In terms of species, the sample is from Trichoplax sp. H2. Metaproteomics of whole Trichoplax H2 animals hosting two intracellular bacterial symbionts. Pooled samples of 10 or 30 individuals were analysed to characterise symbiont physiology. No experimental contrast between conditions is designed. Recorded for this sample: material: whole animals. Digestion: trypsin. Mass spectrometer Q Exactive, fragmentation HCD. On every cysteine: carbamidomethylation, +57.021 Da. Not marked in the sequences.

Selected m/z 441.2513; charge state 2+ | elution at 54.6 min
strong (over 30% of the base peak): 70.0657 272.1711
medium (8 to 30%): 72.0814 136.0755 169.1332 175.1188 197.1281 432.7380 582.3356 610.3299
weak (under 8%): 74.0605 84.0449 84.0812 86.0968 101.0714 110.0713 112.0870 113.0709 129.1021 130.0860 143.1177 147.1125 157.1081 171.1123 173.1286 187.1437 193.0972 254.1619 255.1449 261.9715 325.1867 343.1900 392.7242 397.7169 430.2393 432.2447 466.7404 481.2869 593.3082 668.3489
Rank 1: RPGTPTPR
Confidence: 0.80
Close rivals: none
Annotation:
m/z 272.1711: y(2)
m/z 70.0657: Imm-P
m/z 610.3299: b(6)
m/z 175.1188: y(1)
m/z 432.7380: p-NH3^2+
m/z 582.3356: a(6)
m/z 112.0870: Imm-R-NH3
m/z 255.1449: b(5)^2+
m/z 74.0605: Imm-T
m/z 254.1619: b(2)
m/z 157.1081: y(1)-H2O
m/z 432.2447: p-H2O^2+
m/z 593.3082: b(6)-NH3